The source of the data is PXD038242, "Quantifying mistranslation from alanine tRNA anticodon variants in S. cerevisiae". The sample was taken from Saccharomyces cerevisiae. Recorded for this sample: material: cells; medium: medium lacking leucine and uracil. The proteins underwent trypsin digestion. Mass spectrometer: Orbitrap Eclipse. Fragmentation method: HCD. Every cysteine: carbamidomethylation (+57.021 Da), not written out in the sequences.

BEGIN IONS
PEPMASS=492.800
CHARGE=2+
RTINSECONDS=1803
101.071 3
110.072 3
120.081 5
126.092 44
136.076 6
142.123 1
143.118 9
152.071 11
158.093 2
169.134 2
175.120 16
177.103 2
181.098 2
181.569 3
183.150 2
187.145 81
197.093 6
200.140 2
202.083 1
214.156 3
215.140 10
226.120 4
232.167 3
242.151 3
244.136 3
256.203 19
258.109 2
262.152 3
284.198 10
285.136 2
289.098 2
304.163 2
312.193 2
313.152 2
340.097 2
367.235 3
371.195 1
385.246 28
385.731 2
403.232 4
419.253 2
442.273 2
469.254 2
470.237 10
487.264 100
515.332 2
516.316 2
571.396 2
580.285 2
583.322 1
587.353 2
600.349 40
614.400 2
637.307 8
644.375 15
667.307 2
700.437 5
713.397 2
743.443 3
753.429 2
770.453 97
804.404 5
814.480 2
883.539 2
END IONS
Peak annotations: [(175.120, "y1 +R"), (262.152, "y2 +S"), (487.264, "y4 +PQ"), (244.136, "y4++"), (600.349, "y5 +I"), (770.453, "y6 +K(ac)"), (385.731, "y6++"), (883.539, "y7 +I"), (442.273, "y7++"), (215.140, "b2 +TI"), (385.246, "b3 +K(ac)"), (158.093, "y1-NH3"), (469.254, "y4-H2O"), (470.237, "y4-NH3"), (583.322, "y5-NH3"), (753.429, "y6-NH3"), (367.235, "b3-H2O"), (187.145, "a2"), (226.120, "internal PQ"), (256.203, "internal IK(ac)-CO"), (284.198, "internal IK(ac)"), (313.152, "internal PQS"), (101.071, "Imm-Q"), (126.092, "Imm-K(ac)-NH3"), (143.118, "Imm-K(ac)")]
Top candidate: TIK(ac)IPQSR
ID confidence: 99%
Modifications: acetylation on K3
Formula: C43H77N13O13
Share of listed intensity explained: 79%
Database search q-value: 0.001
Order taken from the database: P5-Q6